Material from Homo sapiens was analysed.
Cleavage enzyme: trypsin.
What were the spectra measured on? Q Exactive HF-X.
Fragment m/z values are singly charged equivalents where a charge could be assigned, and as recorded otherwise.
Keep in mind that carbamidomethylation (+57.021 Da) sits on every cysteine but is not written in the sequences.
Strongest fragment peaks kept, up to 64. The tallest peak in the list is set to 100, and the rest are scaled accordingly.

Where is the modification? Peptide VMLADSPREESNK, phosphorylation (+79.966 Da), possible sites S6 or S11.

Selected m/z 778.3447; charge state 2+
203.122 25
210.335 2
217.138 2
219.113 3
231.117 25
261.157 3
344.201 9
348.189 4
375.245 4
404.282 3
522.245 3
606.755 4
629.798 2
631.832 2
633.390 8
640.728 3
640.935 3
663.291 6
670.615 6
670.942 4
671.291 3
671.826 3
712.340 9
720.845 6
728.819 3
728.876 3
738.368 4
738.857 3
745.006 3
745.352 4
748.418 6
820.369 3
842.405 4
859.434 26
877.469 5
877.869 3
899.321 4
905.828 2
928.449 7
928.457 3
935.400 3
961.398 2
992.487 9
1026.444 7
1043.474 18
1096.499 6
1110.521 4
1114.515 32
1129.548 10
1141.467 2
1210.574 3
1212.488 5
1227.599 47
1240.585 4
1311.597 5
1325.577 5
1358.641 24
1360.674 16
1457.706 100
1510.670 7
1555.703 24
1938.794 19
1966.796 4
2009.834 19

Putting the modification on S6 matches y3 at 348.189 and y7 at 859.434; putting it on S11 does not. It is on S6, making the peptide VMLADS[Phospho]PREESNK.

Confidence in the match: secure, 99%
Assignments: a2 at 203.122; b2 at 231.117; y2 at 261.157; b3 at 344.201; y3 at 348.189; y9-H3PO4++ at 522.245; y10++ at 606.755; y11++ at 663.291; y12++ at 728.819; y6-NH3 at 745.352; y7-NH3 at 842.405; y7 at 859.434; y8-H3PO4 at 928.449; y8 at 1026.444; y9-H3PO4 at 1043.474; b10-H3PO4 at 1110.521; y10-H3PO4 at 1114.515; y9 at 1141.467; y10 at 1212.488; y11-H3PO4 at 1227.599; b12-H3PO4 at 1311.597; y11 at 1325.577; y12-H3PO4 at 1358.641